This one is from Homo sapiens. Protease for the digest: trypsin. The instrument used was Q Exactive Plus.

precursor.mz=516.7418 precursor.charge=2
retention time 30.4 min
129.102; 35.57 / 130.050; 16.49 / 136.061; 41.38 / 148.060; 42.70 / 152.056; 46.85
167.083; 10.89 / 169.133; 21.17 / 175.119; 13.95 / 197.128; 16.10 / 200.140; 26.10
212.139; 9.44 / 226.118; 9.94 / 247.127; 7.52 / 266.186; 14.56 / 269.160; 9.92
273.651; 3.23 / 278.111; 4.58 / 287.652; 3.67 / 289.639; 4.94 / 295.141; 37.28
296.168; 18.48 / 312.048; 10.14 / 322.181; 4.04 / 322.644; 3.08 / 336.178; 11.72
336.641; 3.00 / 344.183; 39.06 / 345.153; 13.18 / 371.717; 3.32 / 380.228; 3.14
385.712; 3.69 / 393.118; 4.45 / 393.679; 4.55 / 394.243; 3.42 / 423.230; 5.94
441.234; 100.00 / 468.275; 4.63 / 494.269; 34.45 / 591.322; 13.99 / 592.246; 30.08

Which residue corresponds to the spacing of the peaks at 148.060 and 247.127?
The spacing comes out at 99.067. That corresponds to valine (V), residue mass 99.068.

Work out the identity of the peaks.
148.060 [y1 +E], 247.127 [y2 +V], 344.183 [y3 +P], 441.234 [y4 +P], 200.140 [b2 +AK], 592.246 [b5 +S[Phospho]PQ], 345.153 [b6²⁺ +P], 393.679 [b7²⁺ +P], 130.050 [y1-H2O], 423.230 [y4-H2O], 269.160 [b3-H3PO4], 494.269 [b5-H3PO4], 591.322 [b6-H3PO4], 296.168 [b6-H3PO4²⁺], 336.641 [b6-NH3²⁺], 169.133 [int. PV-CO], 197.128 [int. PV], 226.118 [int. PQ], 393.118 [int. S[Phospho]PQ]

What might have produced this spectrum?
AKS[Phospho]PQPPVE
Match confidence: firm, 99%

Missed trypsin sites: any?
1 missed: after K2.